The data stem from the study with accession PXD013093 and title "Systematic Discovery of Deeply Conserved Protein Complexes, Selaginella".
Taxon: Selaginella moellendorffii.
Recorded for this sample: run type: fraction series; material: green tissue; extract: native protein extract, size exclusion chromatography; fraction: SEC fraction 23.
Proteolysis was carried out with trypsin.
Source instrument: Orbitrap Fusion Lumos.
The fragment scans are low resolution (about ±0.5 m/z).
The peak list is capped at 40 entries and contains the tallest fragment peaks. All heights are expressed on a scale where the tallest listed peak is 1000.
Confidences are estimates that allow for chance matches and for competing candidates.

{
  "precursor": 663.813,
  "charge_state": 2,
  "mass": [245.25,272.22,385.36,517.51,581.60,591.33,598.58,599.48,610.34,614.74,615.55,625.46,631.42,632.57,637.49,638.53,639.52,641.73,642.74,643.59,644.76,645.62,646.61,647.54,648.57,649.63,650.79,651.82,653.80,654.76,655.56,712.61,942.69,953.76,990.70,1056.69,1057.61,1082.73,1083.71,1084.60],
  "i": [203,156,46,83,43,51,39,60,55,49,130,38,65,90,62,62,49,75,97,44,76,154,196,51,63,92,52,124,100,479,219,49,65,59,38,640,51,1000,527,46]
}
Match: VERPVGDEAEPE (confidence 0.98)
Chemical formula: C55H87N15O23; Explained intensity: 45%; Species: Selaginella moellendorffii; Measured neutral mass: 1325.611 Da
What each peak is: y2+ = 245.25; b3+ = 385.36; b5+ = 581.60; b6+ = 638.53; prec-H2O++ = 654.76; y9+ = 942.69; b9+ = 953.76; b10+ = 1082.73; b10+ isotope = 1083.71